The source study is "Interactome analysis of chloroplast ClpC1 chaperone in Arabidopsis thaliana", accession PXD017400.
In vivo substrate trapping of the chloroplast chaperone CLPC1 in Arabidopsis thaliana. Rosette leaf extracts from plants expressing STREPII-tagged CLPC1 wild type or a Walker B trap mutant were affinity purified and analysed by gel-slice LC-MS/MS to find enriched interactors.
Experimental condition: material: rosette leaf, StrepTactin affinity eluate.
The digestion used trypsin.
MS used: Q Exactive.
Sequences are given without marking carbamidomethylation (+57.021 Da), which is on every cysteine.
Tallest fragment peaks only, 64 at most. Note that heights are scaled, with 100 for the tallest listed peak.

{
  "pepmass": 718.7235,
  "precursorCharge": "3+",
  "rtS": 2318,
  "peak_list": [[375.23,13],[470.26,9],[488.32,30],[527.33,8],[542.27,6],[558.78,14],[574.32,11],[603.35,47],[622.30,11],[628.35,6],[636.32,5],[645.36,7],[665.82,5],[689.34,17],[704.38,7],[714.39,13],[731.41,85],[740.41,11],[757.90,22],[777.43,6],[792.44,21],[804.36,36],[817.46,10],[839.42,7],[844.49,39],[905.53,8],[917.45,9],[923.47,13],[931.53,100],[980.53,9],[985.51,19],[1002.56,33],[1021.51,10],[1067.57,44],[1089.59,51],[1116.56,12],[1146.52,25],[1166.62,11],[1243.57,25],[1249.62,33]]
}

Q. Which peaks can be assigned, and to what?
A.
| m/z | ion |
|---|---|
| 375.23 | y3 +ISR |
| 488.32 | y4 +I |
| 603.35 | y5 +D |
| 731.41 | y6 +Q |
| 844.49 | y7 +L |
| 931.53 | y8 +S |
| 1002.56 | y9 +A |
| 1089.59 | y10 +S |
| 1249.62 | y11 +C |
| 792.44 | b6 |
| 905.53 | b7 +L |
| 714.39 | y6-NH3 |
| 628.35 | b5-NH3 |

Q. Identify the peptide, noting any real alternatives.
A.
  LKQQFFLCSASLQDIISR - secure

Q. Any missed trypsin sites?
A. Number missed: 1, directly after K2.